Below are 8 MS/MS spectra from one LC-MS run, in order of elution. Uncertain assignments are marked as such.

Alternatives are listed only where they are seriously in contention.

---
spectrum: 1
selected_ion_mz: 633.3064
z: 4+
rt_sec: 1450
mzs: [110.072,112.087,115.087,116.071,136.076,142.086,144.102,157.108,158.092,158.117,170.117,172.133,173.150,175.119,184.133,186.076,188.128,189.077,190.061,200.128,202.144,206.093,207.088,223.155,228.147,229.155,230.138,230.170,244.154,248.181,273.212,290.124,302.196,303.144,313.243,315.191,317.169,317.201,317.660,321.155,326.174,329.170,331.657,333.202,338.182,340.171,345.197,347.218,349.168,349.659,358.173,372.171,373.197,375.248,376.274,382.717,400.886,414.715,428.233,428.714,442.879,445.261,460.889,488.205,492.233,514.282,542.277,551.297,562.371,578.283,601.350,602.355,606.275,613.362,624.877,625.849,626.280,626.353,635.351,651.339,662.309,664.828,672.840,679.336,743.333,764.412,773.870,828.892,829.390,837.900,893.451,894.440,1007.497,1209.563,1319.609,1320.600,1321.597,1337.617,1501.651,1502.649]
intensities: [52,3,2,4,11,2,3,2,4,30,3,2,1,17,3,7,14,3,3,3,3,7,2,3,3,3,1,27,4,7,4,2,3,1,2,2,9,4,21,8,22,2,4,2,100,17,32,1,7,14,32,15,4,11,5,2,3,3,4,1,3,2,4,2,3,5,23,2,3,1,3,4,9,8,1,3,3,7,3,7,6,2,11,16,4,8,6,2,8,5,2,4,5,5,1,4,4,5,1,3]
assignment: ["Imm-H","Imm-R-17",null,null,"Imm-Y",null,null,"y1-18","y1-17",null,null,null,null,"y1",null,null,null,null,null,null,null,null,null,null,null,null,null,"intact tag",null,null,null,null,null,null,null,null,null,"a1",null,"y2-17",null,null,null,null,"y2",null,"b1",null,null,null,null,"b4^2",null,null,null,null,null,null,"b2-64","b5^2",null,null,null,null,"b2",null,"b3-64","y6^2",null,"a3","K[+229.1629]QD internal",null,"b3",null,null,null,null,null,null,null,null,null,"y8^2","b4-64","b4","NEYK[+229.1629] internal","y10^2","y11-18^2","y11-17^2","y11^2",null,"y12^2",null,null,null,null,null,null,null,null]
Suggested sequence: [+229.1629]-N[+0.9840]M[+15.9949]NHIQSDNEYK[+229.1629]QDYR
Confidence in the match: very high
Formula: C101[13C]8H166N28[15N]2O37S
Bonds covered: 10 of 15
From protein: Nebulin (Neb, A0A571BF58)
Order not shown by the fragments: S7-D8, N9-E10, Y11-D14

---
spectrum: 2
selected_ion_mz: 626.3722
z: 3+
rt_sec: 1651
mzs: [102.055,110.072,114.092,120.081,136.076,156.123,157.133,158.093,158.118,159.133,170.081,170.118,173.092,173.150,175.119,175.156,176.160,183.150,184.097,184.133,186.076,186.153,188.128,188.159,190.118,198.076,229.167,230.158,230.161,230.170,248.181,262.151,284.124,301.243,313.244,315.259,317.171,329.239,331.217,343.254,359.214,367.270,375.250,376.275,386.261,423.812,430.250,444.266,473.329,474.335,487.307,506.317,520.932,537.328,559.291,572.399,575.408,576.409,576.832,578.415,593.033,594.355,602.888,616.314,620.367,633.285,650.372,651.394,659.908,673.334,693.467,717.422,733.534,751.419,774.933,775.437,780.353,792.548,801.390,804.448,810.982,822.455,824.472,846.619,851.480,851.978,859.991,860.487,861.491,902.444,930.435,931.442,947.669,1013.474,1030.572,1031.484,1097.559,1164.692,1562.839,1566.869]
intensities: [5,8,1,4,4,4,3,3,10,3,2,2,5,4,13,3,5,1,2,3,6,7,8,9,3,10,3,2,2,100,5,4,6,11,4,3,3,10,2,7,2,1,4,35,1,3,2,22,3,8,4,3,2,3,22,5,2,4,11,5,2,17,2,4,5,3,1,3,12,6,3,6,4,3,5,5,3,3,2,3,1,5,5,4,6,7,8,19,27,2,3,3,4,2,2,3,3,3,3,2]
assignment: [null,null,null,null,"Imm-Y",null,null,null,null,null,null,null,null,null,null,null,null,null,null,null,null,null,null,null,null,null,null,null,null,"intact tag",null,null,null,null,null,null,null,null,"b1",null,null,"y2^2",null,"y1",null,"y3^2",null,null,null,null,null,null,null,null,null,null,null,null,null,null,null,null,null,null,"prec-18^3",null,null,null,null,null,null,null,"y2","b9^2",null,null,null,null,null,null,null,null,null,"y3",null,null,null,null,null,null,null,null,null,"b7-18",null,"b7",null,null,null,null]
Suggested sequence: [+229.1629]-TIYTIDGLK[+229.1629]K[+229.1629] with a calcium ion in place of two protons (+37.947 Da); the site is not settled
Confidence in the match: very low

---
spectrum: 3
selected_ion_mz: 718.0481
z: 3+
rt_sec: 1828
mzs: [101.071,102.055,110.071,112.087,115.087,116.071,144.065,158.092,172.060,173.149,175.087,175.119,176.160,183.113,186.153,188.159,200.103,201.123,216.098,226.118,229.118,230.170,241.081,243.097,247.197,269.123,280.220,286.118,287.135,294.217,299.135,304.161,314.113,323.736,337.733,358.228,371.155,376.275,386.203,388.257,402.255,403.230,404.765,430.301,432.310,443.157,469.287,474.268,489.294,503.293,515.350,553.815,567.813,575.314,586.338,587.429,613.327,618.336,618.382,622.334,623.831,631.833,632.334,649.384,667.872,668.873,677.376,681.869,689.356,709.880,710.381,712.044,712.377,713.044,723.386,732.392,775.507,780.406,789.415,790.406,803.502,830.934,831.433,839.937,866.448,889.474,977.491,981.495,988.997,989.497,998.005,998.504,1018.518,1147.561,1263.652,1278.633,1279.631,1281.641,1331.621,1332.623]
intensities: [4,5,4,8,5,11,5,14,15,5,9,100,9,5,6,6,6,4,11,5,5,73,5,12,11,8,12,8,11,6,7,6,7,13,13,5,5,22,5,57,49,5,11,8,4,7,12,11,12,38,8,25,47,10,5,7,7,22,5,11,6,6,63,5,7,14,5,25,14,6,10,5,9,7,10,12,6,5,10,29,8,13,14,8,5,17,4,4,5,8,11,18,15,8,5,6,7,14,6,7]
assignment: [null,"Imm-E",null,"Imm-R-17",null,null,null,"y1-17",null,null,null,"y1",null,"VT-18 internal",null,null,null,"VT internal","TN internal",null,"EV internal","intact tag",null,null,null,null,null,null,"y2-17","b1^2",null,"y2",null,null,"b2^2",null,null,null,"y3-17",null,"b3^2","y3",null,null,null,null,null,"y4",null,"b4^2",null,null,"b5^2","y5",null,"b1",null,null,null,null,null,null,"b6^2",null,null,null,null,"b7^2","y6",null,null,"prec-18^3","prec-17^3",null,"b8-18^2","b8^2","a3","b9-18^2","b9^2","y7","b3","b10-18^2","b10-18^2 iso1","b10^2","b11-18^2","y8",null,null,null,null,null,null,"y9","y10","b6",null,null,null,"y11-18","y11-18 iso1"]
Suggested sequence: [+229.1629]-K[+229.1629]SEW[+15.9949]EEVTNTAVER
Confidence in the match: high
Formula: C87[13C]8H152N22[15N]2O32
Bonds covered: 13 of 13
From protein: Titin (Ttn, A2ASS6)
Order not shown by the fragments: none

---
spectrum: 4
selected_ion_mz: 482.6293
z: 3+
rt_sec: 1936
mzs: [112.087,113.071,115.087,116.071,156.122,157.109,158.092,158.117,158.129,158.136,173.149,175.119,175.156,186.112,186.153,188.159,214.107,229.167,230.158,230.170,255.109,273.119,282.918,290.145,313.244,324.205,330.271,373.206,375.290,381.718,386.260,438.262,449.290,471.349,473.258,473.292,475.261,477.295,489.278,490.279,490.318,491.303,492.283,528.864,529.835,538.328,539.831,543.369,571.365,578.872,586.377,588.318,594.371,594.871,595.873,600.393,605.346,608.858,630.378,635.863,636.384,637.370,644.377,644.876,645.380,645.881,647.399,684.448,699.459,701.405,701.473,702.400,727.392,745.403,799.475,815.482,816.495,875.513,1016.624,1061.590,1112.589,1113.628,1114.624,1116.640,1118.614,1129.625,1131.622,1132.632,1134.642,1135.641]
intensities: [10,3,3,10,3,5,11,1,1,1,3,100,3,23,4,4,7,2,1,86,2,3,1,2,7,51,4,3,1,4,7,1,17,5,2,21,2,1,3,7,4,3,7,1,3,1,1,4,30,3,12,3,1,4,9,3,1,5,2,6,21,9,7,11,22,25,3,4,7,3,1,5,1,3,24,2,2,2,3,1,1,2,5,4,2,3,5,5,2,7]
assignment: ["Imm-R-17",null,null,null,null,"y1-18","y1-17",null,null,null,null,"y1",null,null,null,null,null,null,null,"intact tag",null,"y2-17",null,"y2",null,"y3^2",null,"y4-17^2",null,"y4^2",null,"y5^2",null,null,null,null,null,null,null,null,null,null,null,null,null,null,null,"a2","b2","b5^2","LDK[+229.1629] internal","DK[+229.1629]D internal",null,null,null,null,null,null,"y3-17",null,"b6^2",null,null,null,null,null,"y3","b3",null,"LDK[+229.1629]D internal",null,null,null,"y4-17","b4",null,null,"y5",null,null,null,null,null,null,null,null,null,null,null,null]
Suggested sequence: [+229.1629]-LK[+100.0160]LDK[+229.1629]DR
Confidence in the match: high
Formula: C58[13C]8H114N14[15N]2O19
Bonds covered: 5 of 6
Order not shown by the fragments: L1-K2

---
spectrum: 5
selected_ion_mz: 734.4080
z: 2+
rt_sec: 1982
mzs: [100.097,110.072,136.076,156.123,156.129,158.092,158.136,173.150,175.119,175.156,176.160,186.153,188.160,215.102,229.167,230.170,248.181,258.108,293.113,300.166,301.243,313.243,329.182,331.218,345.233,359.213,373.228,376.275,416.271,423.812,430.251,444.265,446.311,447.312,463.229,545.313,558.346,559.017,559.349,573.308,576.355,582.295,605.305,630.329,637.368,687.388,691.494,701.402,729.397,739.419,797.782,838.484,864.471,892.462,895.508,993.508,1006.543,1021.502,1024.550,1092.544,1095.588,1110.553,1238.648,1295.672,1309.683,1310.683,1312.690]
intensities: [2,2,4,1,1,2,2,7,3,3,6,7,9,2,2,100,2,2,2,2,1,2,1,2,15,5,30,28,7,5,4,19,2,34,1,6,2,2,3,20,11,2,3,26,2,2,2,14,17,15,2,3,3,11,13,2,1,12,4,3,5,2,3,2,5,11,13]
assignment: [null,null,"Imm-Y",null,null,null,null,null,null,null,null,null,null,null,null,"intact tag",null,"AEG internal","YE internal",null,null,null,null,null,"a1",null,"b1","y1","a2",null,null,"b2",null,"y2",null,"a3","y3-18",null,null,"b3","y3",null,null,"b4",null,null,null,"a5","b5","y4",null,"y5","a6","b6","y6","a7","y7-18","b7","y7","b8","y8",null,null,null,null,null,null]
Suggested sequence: [+229.1629]-E[+14.0157]AEGVYEAK[+229.1629]
Confidence in the match: high
Formula: C60[13C]8H108N12[15N]2O21
Bonds covered: 8 of 8
From protein: Titin (Ttn, A2ASS6)
Order not shown by the fragments: none

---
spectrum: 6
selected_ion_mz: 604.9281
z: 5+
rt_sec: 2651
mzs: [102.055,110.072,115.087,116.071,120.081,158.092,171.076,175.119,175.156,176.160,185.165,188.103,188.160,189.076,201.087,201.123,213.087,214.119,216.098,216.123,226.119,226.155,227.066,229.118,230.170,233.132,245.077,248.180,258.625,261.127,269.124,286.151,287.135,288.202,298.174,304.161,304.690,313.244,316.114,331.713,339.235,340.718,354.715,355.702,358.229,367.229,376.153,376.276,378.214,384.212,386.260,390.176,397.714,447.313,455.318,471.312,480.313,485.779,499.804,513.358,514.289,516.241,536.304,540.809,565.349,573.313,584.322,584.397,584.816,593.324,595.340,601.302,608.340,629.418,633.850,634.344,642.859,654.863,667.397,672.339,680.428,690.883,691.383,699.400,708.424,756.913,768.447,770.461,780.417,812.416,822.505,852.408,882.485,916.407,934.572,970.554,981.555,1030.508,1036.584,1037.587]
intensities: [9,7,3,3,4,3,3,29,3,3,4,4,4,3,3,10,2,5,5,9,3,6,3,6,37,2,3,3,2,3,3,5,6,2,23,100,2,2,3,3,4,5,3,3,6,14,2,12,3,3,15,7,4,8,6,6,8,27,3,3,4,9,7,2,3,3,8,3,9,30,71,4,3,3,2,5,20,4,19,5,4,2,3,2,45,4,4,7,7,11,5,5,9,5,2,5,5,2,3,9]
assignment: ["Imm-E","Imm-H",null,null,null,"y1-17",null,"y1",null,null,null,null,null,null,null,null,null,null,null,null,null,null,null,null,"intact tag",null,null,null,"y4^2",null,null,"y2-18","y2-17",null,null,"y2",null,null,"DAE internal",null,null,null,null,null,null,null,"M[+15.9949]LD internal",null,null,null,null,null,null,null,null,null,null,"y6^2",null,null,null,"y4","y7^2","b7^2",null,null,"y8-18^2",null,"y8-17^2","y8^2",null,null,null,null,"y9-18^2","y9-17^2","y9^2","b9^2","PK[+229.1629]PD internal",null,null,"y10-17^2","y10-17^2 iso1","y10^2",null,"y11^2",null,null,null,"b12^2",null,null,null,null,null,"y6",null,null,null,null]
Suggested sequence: HLDIPK[+229.1629]M[+15.9949]LDAEDIVNTPK[+229.1629]PDER
Confidence in the match: high
Lower-ranked matches: HLDIP[+15.9949]K[+229.1629]MLDAEDIVNTPK[+229.1629]PDER - very low
The fragments leave the site open.
Formula: C126[13C]8H220N32[15N]2O42S
Bonds covered: 11 of 21
From protein: Alpha-actinin-2 (Actn2, Q9JI91)
Order not shown by the fragments: H1-M7, L8-D9, A10-E11, P17-K18, P19-D20

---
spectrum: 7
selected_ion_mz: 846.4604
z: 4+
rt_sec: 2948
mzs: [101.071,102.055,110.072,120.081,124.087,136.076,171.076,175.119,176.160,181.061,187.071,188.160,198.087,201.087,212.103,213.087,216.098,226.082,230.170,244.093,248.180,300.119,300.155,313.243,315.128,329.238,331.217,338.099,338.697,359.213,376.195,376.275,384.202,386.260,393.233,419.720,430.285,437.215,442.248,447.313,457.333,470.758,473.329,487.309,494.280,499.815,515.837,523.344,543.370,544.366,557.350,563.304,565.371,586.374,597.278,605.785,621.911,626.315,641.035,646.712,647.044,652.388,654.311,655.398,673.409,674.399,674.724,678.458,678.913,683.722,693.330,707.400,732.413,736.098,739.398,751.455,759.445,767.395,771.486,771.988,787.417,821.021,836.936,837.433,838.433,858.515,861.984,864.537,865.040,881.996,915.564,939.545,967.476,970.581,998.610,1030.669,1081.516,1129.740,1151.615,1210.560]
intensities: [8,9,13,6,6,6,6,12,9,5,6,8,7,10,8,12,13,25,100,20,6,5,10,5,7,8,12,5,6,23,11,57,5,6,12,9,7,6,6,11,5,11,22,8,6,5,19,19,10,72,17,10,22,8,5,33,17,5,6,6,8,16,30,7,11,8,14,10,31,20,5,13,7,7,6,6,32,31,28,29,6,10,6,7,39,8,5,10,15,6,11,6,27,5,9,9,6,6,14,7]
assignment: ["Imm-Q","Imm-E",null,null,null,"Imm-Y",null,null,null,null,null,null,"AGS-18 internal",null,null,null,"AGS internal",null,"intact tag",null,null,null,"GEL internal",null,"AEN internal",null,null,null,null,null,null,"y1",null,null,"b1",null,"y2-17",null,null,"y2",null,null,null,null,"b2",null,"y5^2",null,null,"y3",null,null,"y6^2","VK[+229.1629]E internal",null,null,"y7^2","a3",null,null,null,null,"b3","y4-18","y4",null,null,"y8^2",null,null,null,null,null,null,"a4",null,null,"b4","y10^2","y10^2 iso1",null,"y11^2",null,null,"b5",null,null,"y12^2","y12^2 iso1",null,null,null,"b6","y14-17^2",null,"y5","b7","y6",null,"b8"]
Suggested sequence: [+229.1629]-YTC[+57.0215]LAENEAGSQTSVGELIVK[+229.1629]EPAK[+229.1629] selected as M+1
Confidence in the match: very high
Formula: C139[13C]12H248N33[15N]3O48S
Bonds covered: 19 of 24
From protein: Titin (Ttn, A2ASS6)
Order not shown by the fragments: A9-T13, G16-E17

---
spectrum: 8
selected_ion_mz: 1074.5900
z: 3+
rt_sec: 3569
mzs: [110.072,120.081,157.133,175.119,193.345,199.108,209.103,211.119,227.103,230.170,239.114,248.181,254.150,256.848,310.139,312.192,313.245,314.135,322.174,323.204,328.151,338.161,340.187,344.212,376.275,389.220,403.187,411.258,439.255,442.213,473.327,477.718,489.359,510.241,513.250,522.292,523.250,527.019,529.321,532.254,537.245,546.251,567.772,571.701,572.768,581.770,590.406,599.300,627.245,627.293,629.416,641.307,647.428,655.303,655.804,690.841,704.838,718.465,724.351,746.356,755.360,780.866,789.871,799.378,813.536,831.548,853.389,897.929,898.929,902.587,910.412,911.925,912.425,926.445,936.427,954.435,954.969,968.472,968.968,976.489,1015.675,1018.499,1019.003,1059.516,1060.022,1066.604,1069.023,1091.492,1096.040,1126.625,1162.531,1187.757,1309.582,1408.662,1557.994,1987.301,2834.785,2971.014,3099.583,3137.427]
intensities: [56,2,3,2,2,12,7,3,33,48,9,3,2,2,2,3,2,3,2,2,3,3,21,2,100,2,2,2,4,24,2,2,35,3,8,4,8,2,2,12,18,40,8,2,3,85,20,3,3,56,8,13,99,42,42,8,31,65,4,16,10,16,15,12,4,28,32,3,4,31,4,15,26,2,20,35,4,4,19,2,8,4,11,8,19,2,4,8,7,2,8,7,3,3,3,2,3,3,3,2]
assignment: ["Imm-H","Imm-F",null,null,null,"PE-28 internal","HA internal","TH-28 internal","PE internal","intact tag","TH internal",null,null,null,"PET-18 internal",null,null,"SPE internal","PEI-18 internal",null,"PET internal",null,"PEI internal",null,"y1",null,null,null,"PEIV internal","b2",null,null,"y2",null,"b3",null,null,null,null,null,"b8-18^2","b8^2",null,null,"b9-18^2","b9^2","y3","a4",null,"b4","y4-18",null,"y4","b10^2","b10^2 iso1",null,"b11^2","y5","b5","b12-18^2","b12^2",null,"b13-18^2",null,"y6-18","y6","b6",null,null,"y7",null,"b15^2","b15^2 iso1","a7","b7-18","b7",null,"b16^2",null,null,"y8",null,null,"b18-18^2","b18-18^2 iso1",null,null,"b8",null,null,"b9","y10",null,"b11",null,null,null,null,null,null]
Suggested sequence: [+229.1629]-N[-17.0265]DANPETHAFVTSPEIVTALAIAGTLK[+229.1629]
Confidence in the match: low

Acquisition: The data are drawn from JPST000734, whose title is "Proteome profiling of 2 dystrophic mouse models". The origin of the sample is Mus musculus. Sample details: strain: C57BL/6 background; material: tibialis anterior muscle; health: mixed: healthy and Duchenne muscular dystrophy models; multiplexed genotypes: wild type, mdx, mdx52 (3 mice each); fraction: IEF fraction 52. Cleaved with trypsin. Instrument = Q Exactive; fragmentation = HCD.